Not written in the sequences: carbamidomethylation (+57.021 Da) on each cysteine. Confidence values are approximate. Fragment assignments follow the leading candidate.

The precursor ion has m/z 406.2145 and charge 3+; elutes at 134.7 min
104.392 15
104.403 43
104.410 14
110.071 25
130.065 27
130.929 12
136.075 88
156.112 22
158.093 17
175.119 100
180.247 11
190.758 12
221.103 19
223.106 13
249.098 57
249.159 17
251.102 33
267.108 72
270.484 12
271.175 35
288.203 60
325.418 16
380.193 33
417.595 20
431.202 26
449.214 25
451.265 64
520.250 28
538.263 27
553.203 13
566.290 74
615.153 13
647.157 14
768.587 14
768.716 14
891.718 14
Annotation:
| m/z | ion |
|---|---|
| 110.07 | immonium H |
| 136.08 | immonium Y |
| 158.09 | y1-NH3 |
| 175.12 | y1 |
| 249.10 | b2-H2O |
| 267.11 | b2 |
| 271.18 | y2-NH3 |
| 288.20 | y2 |
| 380.19 | b3 |
| 449.21 | b4-H2O |
| 451.27 | y3 |
| 520.25 | b5-H2O |
| 538.26 | b5 |
| 566.29 | y4 |
Candidate peptides:
1. EHLSALDYLR (confidence 0.99)
Modified residues: none | Monoisotopic mass: 1215.6248 Da | Precursor error: -2.6 ppm | Share of listed intensity explained: 64% | Protein: Protein translocase subunit SecA (secA, Q7WFT1) | Species: Bordetella bronchiseptica | Neutral mass: 1215.622 Da | Stretches of unproven order: E1-H2, S4-A5

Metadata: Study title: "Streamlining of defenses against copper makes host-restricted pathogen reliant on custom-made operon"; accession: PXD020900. Material from Bordetella bronchiseptica was analysed. The proteins had been digested by trypsin. Instrument for these spectra: Q Exactive.